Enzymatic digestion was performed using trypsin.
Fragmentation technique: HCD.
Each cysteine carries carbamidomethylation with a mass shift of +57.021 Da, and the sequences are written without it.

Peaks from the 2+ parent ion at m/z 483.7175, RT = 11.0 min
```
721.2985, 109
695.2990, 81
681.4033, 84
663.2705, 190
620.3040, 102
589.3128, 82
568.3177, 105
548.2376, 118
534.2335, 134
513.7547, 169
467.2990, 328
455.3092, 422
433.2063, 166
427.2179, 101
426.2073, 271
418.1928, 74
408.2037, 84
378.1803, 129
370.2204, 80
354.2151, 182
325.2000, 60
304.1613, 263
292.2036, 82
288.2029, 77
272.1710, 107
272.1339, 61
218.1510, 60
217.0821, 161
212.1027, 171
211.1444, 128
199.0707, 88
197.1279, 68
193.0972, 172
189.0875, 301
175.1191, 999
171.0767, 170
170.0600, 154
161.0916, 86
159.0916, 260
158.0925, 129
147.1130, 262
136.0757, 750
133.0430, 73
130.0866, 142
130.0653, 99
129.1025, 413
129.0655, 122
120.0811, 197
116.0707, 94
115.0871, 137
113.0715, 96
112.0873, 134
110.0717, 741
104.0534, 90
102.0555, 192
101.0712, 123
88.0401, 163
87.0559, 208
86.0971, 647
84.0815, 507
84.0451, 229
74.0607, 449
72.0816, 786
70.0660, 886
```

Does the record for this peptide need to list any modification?
No modification to report.

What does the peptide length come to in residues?
Length: 7 residues.

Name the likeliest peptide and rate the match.
DRFDEER
Assignment confidence: very strong, 99%

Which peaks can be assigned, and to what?
y1+ = 175.1191, y6++ = 426.2073, y2+ = 304.1613, imm. E-H2O = 84.0451, imm. F = 120.0811, imm. E = 102.0555, b5+ = 663.2705, y3+ = 433.2063, a1+ = 88.0401, b4+ = 534.2335, imm. R-NH3 = 112.0873, y1-NH3+ = 158.0925, y4+ = 548.2376, y5+ = 695.2990, b2+ = 272.1339

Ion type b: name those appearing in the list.
b2, b4 and b5.

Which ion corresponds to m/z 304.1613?
m/z: 304.1613 | Ion: y2+ | Description: the last 2 residues (ER), charge 1+